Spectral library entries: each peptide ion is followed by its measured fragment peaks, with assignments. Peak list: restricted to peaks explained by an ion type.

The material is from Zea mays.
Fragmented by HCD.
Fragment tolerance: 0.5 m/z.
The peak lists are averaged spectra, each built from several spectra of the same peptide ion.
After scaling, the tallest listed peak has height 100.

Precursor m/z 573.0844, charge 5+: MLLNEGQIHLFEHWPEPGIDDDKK
* mass=147.2, height=13 [y1]
* mass=159.1, height=54 [immonium W]
* mass=217.2, height=100 [a2]
* mass=227.2, height=27 [b2-H2O]
* mass=245.1, height=26 [b2]
* mass=275.3, height=20 [y2]
* mass=390.3, height=13 [y3]
* mass=444.4, height=24 [y8²⁺]
* mass=505.4, height=14 [y4]
* mass=557.6, height=12 [y10²⁺]
* mass=603.3, height=10 [y5-NH3]
* mass=620.4, height=32 [y5]
* mass=621.3, height=12 [y5 M+1]
* mass=650.6, height=8 [y11²⁺]
* mass=790.5, height=12 [y7]
* mass=835.8, height=11 [y21³⁺]
* mass=869.5, height=10 [y8-H2O]
* mass=887.5, height=68 [y8]
* mass=888.5, height=27 [y8 M+1]
* mass=982.3, height=8 [y16²⁺]
* mass=1016.6, height=8 [y9]
* mass=1113.6, height=40 [y10]
* mass=1114.6, height=22 [y10 M+1]
ID confidence: confident

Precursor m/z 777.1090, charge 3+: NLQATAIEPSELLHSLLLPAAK
* mass=147.2, height=11 [y1]
* mass=200.2, height=79 [a2 or y2-H2O]
* mass=218.1, height=18 [y2]
* mass=228.1, height=23 [b2]
* mass=339.2, height=12 [b3-NH3]
* mass=354.2, height=8 [y7-H2O²⁺]
* mass=356.2, height=43 [b3]
* mass=357.2, height=15 [b3 M+1]
* mass=386.3, height=86 [y4]
* mass=387.3, height=20 [y4 M+1]
* mass=427.3, height=25 [b4]
* mass=499.4, height=18 [y5]
* mass=612.5, height=10 [y6]
* mass=736.1, height=12 [y14-H2O²⁺]
* mass=745.2, height=100 [y14²⁺]
* mass=800.8, height=37 [y15-H2O²⁺]
* mass=809.8, height=24 [y15²⁺]
* mass=812.6, height=23 [y8]
* mass=813.6, height=11 [y8 M+1]
* mass=866.2, height=19 [y16²⁺]
* mass=901.8, height=19 [y17²⁺]
* mass=949.7, height=28 [y9]
* mass=950.6, height=15 [y9 M+1]
* mass=952.0, height=13 [y18²⁺]
* mass=987.9, height=12 [y19²⁺]
* mass=1062.7, height=15 [y10]
* mass=1063.7, height=8 [y10 M+1]
* mass=1175.7, height=8 [y11]
* mass=1488.9, height=41 [y14]
* mass=1490.0, height=31 [y14 M+1]
* mass=1618.0, height=8 [y15]
* mass=1618.9, height=9 [y15 M+1]
ID confidence: confident